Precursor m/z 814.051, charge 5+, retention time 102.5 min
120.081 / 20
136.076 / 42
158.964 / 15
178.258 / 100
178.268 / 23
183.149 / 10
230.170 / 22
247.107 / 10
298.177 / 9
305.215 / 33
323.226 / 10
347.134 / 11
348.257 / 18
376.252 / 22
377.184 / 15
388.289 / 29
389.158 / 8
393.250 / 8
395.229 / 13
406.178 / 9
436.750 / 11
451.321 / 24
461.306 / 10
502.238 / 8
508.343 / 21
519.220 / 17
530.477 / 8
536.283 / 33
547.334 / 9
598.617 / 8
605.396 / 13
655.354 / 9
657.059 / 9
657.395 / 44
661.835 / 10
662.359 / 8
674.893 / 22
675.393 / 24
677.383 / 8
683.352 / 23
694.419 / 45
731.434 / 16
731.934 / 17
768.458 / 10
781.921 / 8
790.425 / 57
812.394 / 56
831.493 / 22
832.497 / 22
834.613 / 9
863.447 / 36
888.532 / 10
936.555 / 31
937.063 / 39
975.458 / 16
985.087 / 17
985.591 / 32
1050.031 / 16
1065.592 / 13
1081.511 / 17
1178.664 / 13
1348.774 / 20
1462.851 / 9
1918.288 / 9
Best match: [+304.2071]-AC[+57.0215]FEYTAK[+304.2071]PSGYNPPISILGILEAEK[+304.2071]ER [probable]
Modifications: a TMTpro tag on the N-terminus, carbamidomethylation on C2, a TMTpro tag on K8 and a TMTpro tag on K26
Chemical formula: C166[13C]21H296N38[15N]6O53S
Explained intensity: 47%
Bonds covered: 12 of 27
Residues whose order the peaks leave open: T6-K8, P9-N13, P14-I16, S17-I18, G20-I21, E23-R28
Ion assignments: b8^2 at 790.425 | b4 at 812.394 | imm Y at 136.076 | b2 at 536.283 | tag ion at 305.215 | y15^2 M+1 at 985.591 | y9^2 M+1 at 675.393 | b3 at 683.352 | b1 at 376.252 | y9^2 at 674.893 | y12^2 at 831.493 | y9 at 1348.774 | imm F at 120.081 | a1 at 348.257 | internal PSGYN at 519.220 | y15^2 at 985.087 | y10^2 M+1 at 731.934 | b5 at 975.458 | y10^2 at 731.434 | internal PPIS at 395.229 | y6 at 1065.592 | internal TAK[+304.2071] at 605.396 | y7 at 1178.664 | internal YTAK[+304.2071] at 768.458 | internal PIS at 298.177 | y15^3 at 657.059 | a3 at 655.354 | b8-NH3^2 at 781.921

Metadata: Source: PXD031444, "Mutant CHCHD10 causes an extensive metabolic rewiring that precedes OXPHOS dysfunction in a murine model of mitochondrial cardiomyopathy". The sample was obtained from Mus musculus. The sample: material: heart. Protein digestion was performed with trypsin. Instrument = Orbitrap Fusion Lumos; fragmentation = HCD.